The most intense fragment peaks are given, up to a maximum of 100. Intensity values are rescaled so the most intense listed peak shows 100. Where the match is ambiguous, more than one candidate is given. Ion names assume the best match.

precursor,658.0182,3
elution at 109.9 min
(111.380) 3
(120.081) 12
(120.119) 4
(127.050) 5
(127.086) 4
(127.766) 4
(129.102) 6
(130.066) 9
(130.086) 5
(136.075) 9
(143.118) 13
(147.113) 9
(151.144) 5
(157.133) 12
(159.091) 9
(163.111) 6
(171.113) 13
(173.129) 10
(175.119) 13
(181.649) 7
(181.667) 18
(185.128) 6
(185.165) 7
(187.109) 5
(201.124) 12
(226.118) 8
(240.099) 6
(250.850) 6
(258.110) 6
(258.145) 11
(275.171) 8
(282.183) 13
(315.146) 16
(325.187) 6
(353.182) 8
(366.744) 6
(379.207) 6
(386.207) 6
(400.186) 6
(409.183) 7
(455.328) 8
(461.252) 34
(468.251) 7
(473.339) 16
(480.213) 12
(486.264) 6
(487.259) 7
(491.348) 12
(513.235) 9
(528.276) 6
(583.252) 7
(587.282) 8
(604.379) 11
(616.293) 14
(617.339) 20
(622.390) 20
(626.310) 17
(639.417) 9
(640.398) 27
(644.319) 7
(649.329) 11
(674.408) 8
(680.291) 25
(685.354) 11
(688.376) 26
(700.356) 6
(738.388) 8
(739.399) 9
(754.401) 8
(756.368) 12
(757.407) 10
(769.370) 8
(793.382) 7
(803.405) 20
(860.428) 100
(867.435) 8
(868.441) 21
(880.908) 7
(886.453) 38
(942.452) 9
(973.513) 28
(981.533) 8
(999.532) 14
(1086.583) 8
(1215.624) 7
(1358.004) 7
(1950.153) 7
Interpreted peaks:
m/z 147.113: y1 +K
m/z 275.171: y2 +Q
m/z 461.252: y3 +W
m/z 617.339: y5 +GV
m/z 688.376: y6 +A
m/z 803.405: y7 +D
m/z 860.428: y8 +G
m/z 973.513: y9 +L
m/z 487.259: y9 2+
m/z 1086.583: y10 +L
m/z 1215.624: y11 +E
m/z 201.124: b2 +LS
m/z 486.264: b5 +VAD
m/z 644.319: b7 +TG
m/z 757.407: b8 +I
m/z 886.453: b9 +E
m/z 999.532: b10 +L
m/z 129.102: y1-H2O
m/z 130.086: y1-NH3
m/z 258.145: y2-NH3
m/z 282.183: b3-H2O
m/z 468.251: b5-H2O
m/z 626.310: b7-H2O
m/z 739.399: b8-H2O
m/z 868.441: b9-H2O
m/z 981.533: b10-H2O
m/z 173.129: a2
m/z 143.118: VA-CO internal
m/z 171.113: VA internal
m/z 187.109: SV internal
m/z 315.146: WQ internal
m/z 159.091: immonium W
Assignment: LSVADTGIELLGDAGVWQK (99%)
Mods: none; Monoisotopic mass: 1971.0313 Da; Bond coverage: 13 of 18; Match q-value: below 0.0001; From protein: Conserved protein (Rv0332, O07256); Position in protein: 236-254; Precursor neutral mass: 1971.033 Da; Stretches of unproven order: L1-S2, V3-D5, T6-G7, G15-V16

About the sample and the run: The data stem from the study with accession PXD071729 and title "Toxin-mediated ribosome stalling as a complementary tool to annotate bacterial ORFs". Material from Mycobacterium tuberculosis H37Rv was analysed. Digestion protease: trypsin. The data come from Orbitrap Eclipse.